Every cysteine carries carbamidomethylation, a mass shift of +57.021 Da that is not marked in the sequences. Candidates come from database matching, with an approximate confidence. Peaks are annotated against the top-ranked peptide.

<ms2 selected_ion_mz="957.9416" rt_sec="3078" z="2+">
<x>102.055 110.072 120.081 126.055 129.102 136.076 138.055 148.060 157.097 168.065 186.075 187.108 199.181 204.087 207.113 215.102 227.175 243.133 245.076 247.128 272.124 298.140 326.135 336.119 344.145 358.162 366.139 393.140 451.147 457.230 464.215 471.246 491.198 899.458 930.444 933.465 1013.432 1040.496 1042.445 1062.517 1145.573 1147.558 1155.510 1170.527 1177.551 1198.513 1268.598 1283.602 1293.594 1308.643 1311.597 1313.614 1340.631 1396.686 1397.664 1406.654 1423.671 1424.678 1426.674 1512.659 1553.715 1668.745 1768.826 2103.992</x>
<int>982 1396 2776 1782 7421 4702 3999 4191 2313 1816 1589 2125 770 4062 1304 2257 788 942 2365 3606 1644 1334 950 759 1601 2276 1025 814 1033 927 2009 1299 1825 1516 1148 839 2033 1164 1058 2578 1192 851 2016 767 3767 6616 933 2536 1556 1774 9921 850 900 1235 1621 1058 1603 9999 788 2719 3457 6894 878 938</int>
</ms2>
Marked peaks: 148.060: y1, 247.128: y2, 491.198: y4, 1145.573: y10, 1308.643: y11, 1423.671: y12, 157.097: b2, 272.124: b3, 1013.432: b9, 1198.513: b11, 1311.597: b12, 1424.678: b13, 1553.715: b14, 1668.745: b15, 344.145: y3-H2O, 1293.594: b12-H2O, 129.102: a2, 1283.602: a12, 1396.686: a13, 187.108: int(VD-CO), 199.181: int(LI-CO), 215.102: int(VD), 227.175: int(LI), 243.133: int(IE), 245.076: int(ED), 336.119: int(DGY), 358.162: int(IED), 451.147: int(DGYD), 457.230: int(IEDV), 471.246: int(LIED), 102.055: E immonium, 136.076: Y immonium
Candidates:
#1 GVDGYDYSRGQLIEDVE, 99%
Chemical formula: C82H123N21O32 | Calculated mass: 1913.8643 Da | Error: +2.3 ppm | Intensity explained: 64% | Backbone bonds with an ion: 12 of 16 | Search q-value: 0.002 | Source protein: Angiotensin-converting enzyme 2 (ACE2, Q9BYF1) | Protein positions: 211-227 | Measured neutral mass: 1913.869 Da

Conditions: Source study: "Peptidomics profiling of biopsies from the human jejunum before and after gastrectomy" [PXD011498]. Sample source (organism): Homo sapiens. Which protease was used? None; the peptides were measured undigested. Analysis was carried out on Q Exactive.